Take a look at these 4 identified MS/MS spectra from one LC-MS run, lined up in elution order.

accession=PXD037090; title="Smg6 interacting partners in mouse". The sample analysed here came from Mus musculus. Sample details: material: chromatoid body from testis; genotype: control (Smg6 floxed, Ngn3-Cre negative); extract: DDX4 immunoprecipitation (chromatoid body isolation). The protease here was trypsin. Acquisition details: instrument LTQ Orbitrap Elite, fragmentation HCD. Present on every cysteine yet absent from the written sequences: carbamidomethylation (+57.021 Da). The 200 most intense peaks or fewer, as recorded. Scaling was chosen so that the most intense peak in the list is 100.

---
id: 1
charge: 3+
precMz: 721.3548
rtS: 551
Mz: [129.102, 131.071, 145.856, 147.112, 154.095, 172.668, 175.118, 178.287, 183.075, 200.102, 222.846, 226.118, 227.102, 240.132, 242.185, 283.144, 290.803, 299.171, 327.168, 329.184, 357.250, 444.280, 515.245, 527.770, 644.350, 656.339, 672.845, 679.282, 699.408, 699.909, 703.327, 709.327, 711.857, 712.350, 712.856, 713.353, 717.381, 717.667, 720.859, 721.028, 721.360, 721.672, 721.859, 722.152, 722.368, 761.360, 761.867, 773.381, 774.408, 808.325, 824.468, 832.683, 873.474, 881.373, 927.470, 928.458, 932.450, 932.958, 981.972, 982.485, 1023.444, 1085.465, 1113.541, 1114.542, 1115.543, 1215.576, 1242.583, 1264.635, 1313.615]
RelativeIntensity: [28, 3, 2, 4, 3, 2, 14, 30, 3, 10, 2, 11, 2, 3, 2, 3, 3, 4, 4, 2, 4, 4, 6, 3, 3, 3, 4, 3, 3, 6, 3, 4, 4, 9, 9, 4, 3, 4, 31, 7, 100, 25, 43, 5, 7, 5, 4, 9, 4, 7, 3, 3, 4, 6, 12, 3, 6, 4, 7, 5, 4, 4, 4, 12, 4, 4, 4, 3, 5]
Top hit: AQVAEKEAALQSKESECQR
ID confidence: fairly high, 90%
Molecular formula: C87H148N28O34S; Residues whose order the peaks leave open: A1-Q2, A4-Q11, S12-K13, S15-Q18
Annotation: 175.118 y1 | 183.075 b2-NH3 | 200.102 b2 | 299.171 b3 | 679.282 y5 | 808.325 y6 | 932.450 y16++ | 932.958 y16++ M+1 | 981.972 y17++ | 1023.444 y8

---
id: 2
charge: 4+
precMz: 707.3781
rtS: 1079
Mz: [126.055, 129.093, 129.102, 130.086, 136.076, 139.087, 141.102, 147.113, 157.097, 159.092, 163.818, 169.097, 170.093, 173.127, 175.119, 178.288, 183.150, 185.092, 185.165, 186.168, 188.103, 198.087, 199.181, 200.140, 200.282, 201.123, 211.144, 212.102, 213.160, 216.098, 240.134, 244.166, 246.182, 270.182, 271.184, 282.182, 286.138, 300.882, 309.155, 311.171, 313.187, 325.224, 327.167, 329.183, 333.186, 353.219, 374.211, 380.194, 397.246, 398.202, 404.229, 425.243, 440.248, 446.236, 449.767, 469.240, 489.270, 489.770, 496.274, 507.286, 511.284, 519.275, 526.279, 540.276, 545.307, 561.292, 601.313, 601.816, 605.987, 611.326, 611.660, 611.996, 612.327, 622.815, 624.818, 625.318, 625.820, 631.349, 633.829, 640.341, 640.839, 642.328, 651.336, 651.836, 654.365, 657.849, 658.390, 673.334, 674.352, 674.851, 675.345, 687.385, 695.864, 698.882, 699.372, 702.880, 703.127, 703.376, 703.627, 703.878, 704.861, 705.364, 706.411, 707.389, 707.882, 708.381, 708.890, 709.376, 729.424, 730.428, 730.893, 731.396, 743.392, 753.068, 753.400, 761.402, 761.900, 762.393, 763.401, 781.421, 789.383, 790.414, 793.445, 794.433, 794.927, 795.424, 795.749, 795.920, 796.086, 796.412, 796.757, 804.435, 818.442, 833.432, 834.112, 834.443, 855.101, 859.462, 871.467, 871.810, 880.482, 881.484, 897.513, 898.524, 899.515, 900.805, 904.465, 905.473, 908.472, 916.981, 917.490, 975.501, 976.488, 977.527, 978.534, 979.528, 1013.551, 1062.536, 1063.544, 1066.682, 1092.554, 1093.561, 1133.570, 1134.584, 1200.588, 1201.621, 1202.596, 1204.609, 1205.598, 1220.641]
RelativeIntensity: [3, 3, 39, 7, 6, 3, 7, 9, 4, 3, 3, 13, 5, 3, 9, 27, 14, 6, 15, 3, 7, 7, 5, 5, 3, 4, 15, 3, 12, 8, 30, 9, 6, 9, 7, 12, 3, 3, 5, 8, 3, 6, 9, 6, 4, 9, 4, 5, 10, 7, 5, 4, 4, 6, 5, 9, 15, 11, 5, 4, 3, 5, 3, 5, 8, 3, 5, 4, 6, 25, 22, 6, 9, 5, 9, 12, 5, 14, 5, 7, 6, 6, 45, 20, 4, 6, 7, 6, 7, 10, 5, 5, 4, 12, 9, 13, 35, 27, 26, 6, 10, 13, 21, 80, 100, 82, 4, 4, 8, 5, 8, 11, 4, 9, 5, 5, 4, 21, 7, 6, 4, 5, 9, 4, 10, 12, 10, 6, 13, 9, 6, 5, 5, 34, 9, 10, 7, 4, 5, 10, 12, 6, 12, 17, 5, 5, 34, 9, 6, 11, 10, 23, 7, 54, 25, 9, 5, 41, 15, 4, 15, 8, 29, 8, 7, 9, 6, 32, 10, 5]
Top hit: QSLIESSHRVEVLQKDPSSPLYSVK
ID confidence: high, 99%
Molecular formula: C124H204N34O41; Residues whose order the peaks leave open: Q1-S2, I4-E11, S19-L21, Y22-S23
Annotation: 129.102 y1-H2O | 130.086 y1-NH3 | 136.076 Imm-Y | 147.113 y1 | 188.103 a2 | 198.087 b2-H2O | 216.098 b2 | 246.182 y2 | 311.171 b3-H2O | 329.183 b3 | 425.243 b4-NH3 | 469.240 QKDP internal | 489.270 y9++ | 489.770 y9++ M+1 | 496.274 y4 | 624.818 b11-H2O++ | 625.318 b11-NH3++ | 625.820 b11-NH3++ M+1 | 633.829 b11++ | 640.341 b6-H2O | 674.352 b12-H2O++ | 674.851 y12++ | 702.880 prec-H2O++++ | 703.127 prec-NH3++++ | 703.376 prec-NH3++++ M+1 | 703.627 prec-NH3++++ M+2 | 703.878 prec-NH3++++ M+3 | 730.893 b13-H2O++ | 731.396 y13++ | 793.445 y7 | 794.927 b14-H2O++ | 795.424 b14-NH3++ | 795.920 b14-NH3++ M+1 | 833.432 y22+++ | 859.462 b15-NH3++ | 880.482 y8 | 881.484 y8 M+1 | 916.981 b16-NH3++ | 917.490 b16-NH3++ M+1 | 977.527 y9 | 978.534 y9 M+1 | 1092.554 y10 | 1093.561 y10 M+1 | 1220.641 y11

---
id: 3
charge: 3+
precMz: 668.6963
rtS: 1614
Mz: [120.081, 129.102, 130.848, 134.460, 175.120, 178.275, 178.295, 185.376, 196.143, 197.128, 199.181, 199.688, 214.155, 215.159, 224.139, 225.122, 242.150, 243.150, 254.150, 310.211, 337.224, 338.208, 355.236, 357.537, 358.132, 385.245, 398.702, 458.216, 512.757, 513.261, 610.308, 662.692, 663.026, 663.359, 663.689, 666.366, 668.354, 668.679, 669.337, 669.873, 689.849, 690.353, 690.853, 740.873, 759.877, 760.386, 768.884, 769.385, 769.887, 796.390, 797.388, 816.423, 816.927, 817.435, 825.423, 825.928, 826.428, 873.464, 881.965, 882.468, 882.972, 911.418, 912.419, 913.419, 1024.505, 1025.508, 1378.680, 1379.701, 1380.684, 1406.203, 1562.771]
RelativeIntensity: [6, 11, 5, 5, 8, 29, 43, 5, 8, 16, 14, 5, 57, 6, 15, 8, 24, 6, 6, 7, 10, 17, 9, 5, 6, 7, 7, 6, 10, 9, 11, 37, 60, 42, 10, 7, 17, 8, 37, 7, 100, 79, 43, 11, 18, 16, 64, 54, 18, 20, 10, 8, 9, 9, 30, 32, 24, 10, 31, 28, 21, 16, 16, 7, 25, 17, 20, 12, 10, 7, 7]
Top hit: QIIIGTPGTVLDWCFKR
ID confidence: high, 99%
Molecular formula: C92H146N24O24S; Residues whose order the peaks leave open: Q1-I2, G5-T6, P7-V10, C14-K16
Annotation: 120.081 Imm-F | 175.120 y1 | 214.155 a2 | 215.159 a2 M+1 | 224.139 b2-H2O | 225.122 b2-NH3 | 242.150 b2 | 337.224 b3-H2O | 338.208 b3-NH3 | 355.236 b3 | 385.245 IIGT internal | 398.702 y5++ | 512.757 y7++ | 513.261 y7++ M+1 | 610.308 y4 | 662.692 prec-H2O+++ | 663.026 prec-NH3+++ | 663.359 prec-NH3+++ M+1 | 663.689 prec-NH3+++ M+2 | 689.849 y11++ | 690.353 y11++ M+1 | 690.853 y11++ M+2 | 759.877 y13-H2O++ | 760.386 y13-H2O++ M+1 | 768.884 y13++ | 769.385 y13++ M+1 | 769.887 y13++ M+2 | 796.390 y5 | 797.388 y5 M+1 | 816.423 y14-H2O++ | 816.927 y14-H2O++ M+1 | 817.435 y14-H2O++ M+2 | 825.423 y14++ | 825.928 y14++ M+1 | 826.428 y14++ M+2 | 873.464 y15-NH3++ | 881.965 y15++ | 882.468 y15++ M+1 | 882.972 y15++ M+2 | 911.418 y6 | 912.419 y6 M+1 | 913.419 y6 M+2 | 1024.505 y7 | 1025.508 y7 M+1 | 1378.680 y11

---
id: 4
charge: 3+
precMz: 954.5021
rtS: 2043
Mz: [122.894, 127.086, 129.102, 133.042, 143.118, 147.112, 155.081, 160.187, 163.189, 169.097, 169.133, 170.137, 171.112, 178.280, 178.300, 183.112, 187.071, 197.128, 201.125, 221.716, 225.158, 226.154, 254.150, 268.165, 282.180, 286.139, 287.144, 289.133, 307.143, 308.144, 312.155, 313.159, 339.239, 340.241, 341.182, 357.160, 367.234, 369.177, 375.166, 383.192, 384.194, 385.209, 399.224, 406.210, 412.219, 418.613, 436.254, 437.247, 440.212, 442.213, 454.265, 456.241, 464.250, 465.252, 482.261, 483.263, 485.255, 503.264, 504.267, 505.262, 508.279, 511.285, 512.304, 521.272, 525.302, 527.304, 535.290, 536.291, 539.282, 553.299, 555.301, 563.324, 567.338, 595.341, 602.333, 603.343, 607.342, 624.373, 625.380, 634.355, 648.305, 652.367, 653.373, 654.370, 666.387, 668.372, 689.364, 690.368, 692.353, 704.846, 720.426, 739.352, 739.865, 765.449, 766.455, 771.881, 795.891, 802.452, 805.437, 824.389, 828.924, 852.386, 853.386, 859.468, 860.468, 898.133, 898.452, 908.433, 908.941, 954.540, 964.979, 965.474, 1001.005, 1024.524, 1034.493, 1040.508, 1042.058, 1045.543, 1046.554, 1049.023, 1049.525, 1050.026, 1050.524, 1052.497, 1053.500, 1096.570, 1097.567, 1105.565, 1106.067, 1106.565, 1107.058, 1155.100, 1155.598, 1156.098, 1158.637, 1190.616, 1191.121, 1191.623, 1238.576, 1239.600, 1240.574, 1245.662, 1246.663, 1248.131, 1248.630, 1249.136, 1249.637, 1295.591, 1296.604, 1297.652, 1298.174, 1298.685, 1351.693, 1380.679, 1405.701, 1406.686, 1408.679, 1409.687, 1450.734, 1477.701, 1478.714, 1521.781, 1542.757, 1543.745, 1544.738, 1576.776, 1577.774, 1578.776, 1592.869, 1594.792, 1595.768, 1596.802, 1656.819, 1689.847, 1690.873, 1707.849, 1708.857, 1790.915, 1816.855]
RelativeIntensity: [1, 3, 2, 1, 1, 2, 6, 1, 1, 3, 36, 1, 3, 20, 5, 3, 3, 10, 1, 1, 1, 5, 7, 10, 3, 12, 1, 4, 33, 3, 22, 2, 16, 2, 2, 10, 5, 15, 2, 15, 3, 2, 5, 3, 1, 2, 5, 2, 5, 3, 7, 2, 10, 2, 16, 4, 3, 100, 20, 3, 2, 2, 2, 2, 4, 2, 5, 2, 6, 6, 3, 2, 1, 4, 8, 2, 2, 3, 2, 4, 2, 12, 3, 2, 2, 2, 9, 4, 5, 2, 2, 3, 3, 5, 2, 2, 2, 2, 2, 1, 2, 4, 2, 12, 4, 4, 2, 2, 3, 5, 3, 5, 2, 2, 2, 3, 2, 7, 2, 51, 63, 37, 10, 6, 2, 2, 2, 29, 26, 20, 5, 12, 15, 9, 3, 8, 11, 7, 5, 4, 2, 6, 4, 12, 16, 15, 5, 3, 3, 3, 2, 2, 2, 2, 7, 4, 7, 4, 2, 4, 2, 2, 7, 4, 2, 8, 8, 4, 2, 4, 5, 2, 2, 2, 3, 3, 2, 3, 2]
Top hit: LGPVDAVLPALCLHCSLWGLSVPVCK
ID confidence: high, 99%
Molecular formula: C129H209N33O34S3; Residues whose order the peaks leave open: L1-G2, P9-A10, C12-L13
Annotation: 127.086 GP-CO internal | 129.102 y1-H2O | 133.042 Imm-C(cam) | 143.118 a2 | 147.112 y1 | 155.081 GP internal | 169.097 PA internal | 169.133 PV-CO internal | 170.137 PV-CO internal M+1 | 171.112 b2 | 183.112 SL-H2O internal | 187.071 DA internal | 197.128 PV internal | 201.125 SL internal | 254.150 GPV internal | 268.165 b3 | 282.180 LPA internal | 286.139 VDA internal | 287.144 VDA internal M+1 | 289.133 y2-H2O | 307.143 y2 | 308.144 y2 M+1 | 312.155 PVD internal | 313.159 PVD internal M+1 | 339.239 a4 | 340.241 a4 M+1 | 357.160 PVC internal | 367.234 b4 | 369.177 GPVD internal | 383.192 PVDA internal | 384.194 PVDA internal M+1 | 385.209 VDAV internal | 399.224 DAVL internal | 406.210 y3 | 442.213 PALC internal | 454.265 a5 | 464.250 b5-H2O | 465.252 b5-H2O M+1 | 482.261 b5 | 483.263 b5 M+1 | 485.255 y4-H2O | 503.264 y4 | 504.267 y4 M+1 | 525.302 a6 | 535.290 b6-H2O | 536.291 b6-H2O M+1 | 553.299 b6 | 595.341 PVDAVL internal | 602.333 y5 | 624.373 a7 | 625.380 a7 M+1 | 634.355 b7-H2O | 652.367 b7 | 653.373 b7 M+1 | 689.364 y6 | 690.368 y6 M+1 | 692.353 PALCLH internal | 765.449 b8 | 766.455 b8 M+1 | 771.881 y13++ | 802.452 y7 | 859.468 y8 | 860.468 y8 M+1 | 908.433 y15++ | 908.941 y15++ M+1 | 964.979 y16++ | 965.474 y16++ M+1 | 1040.508 y18-NH3++ | 1045.543 y9 | 1046.554 y9 M+1 | 1049.023 y18++ | 1049.525 y18++ M+1 | 1050.026 y18++ M+2 | 1050.524 y18++ M+3 | 1096.570 y19-H2O++ | 1105.565 y19++ | 1106.067 y19++ M+1 | 1106.565 y19++ M+2 | 1107.058 y19++ M+3 | 1155.100 y20++ | 1155.598 y20++ M+1 | 1156.098 y20++ M+2 | 1158.637 y10 | 1190.616 y21++ | 1191.121 y21++ M+1 | 1191.623 y21++ M+2 | 1245.662 y11 | 1246.663 y11 M+1 | 1248.131 y22++ | 1248.630 y22++ M+1 | 1249.136 y22++ M+2 | 1249.637 y22++ M+3 | 1405.701 y12 | 1542.757 y13